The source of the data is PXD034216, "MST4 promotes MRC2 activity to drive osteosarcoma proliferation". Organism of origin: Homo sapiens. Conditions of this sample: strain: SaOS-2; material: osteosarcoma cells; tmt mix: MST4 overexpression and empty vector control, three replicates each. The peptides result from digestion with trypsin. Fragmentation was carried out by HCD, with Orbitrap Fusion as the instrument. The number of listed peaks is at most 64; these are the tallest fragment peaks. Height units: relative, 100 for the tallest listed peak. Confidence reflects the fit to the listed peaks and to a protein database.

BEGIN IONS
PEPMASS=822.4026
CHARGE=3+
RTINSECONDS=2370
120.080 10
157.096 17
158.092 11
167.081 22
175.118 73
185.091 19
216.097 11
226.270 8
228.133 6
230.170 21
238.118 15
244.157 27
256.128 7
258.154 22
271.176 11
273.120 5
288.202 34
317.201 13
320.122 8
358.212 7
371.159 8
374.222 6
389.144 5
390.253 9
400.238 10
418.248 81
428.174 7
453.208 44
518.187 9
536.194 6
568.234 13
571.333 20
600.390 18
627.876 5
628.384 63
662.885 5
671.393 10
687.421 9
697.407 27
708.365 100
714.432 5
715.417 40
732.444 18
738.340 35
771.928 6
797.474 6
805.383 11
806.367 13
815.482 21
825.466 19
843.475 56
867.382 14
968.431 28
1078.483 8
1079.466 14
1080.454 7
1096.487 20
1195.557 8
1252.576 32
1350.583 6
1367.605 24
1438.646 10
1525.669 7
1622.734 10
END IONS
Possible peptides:
- (+229.16)-STPLSQPSAN(+0.98)GVQTEGLDYDR: 0.99
Modified residues: a TMT 6/10/11-plex tag on the N-terminus and deamidation on N10 | Theoretical neutral mass: 2464.1921 Da | Precursor mass error: -2.5 ppm | Explained intensity: 70% | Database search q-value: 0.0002 | From protein: Protein enabled homolog (ENAH, Q8N8S7) | Protein positions: 537-557 | Organism: Homo sapiens | Measured neutral mass: 2464.186 Da | Order not fixed by the main ion series: P3-L4, G16-L17, Y19-D20
Interpreted peaks: [(157.096, "int GV"), (158.092, "y(1)-NH3"), (167.081, "int PS-H2O"), (175.118, "y(1)"), (185.091, "int PS"), (216.097, "int SQ"), (228.133, "int VQ"), (230.170, "tag ion"), (238.118, "int PSA-H2O"), (256.128, "int PSA"), (273.120, "y(2)-NH3"), (317.201, "b(1)"), (390.253, "a(2)"), (400.238, "b(2)-H2O"), (418.248, "b(2)"), (428.174, "int PSAN(+0.98)G"), (453.208, "y(3)"), (568.234, "y(4)"), (600.390, "a(4)"), (628.384, "b(4)"), (687.421, "a(5)"), (697.407, "b(5)-H2O"), (715.417, "b(5)"), (738.340, "y(6)"), (815.482, "a(6)"), (825.466, "b(6)-H2O"), (843.475, "b(6)"), (867.382, "y(7)"), (968.431, "y(8)"), (1078.483, "y(9)-H2O"), (1079.466, "y(9)-NH3"), (1096.487, "y(9)"), (1195.557, "y(10)"), (1252.576, "y(11)"), (1350.583, "y(12)-NH3"), (1367.605, "y(12)"), (1438.646, "y(13)"), (1525.669, "y(14)"), (1622.734, "y(15)")]